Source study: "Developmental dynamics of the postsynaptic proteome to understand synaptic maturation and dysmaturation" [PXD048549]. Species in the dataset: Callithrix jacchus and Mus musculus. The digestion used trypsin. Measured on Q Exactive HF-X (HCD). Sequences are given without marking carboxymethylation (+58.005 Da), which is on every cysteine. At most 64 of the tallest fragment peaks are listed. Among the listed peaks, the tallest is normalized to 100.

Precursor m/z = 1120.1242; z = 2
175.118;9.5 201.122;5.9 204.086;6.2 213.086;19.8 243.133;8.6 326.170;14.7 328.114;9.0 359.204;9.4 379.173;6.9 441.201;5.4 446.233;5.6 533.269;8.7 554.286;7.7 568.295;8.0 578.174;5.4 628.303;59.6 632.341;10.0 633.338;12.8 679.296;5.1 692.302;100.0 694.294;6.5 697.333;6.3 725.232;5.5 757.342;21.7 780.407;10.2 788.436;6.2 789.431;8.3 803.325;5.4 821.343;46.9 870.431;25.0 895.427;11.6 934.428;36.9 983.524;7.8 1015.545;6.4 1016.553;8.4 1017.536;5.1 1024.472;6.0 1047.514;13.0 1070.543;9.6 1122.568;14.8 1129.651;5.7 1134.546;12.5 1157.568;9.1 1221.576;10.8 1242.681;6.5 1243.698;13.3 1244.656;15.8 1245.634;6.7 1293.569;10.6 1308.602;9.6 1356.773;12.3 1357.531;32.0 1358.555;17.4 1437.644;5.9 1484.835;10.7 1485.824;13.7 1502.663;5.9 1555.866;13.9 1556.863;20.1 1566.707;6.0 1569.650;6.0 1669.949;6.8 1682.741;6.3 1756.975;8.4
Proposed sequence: ALAGATSLAQLNLNLGVVSSPSR (probable)
Molecular formula: C96H167N29O32
Monoisotopic mass: 2238.2332 Da
Precursor error: +0.3 ppm
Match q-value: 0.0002
Labelled peaks: 175.118 = y1; 359.204 = y3; 446.233 = y4; 533.269 = y5; 554.286 = b7-H2O; 632.341 = y6; 788.436 = y8; 983.524 = y20-H2O++; 1015.545 = y10; 1242.681 = y12